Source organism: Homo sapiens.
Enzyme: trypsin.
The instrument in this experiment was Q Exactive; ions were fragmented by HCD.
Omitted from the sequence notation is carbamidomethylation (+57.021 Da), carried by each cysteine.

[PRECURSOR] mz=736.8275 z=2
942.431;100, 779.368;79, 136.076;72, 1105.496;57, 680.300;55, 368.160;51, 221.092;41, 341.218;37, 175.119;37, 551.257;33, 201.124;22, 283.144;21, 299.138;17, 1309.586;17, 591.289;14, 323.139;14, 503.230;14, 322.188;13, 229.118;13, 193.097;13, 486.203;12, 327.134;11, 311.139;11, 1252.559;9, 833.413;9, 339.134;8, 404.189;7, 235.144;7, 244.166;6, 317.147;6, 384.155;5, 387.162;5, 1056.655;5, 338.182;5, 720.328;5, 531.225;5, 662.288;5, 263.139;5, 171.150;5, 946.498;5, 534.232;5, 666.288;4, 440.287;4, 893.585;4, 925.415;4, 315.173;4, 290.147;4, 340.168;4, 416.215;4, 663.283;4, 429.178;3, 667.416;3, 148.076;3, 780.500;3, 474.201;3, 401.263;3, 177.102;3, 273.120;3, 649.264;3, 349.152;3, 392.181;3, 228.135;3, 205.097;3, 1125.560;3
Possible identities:
1) YGFYYVEFNDR (secure)
Chemical formula: C71H89N15O20
Monoisotopic mass: 1471.6408 Da
Precursor error: -0.3 ppm
Share of listed intensity explained: 78%
Cleavages seen: 10 of 10
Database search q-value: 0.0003
Protein match: Lactase-like protein (LCTL, Q6UWM7)
Position in protein: 471-481
Species: Homo sapiens
Residues whose order the peaks leave open: none
Interpreted peaks:
175.119,y1
290.147,y2
404.189,y3
551.257,y4
680.300,y5
779.368,y6
942.431,y7
1105.496,y8
1252.559,y9
1309.586,y10
221.092,b2
368.160,b3
531.225,b4
273.120,y2-NH3
387.162,y3-NH3
534.232,y4-NH3
662.288,y5-H2O
193.097,a2
340.168,a3
503.230,a4
177.102,int. GF-CO
201.124,int. VE-CO
205.097,int. GF
229.118,int. VE
235.144,int. YV-CO
263.139,int. YV
283.144,int. FY-CO
299.138,int. YY-CO
311.139,int. FY
327.134,int. YY
392.181,int. YVE
474.201,int. FYY
136.076,Imm-Y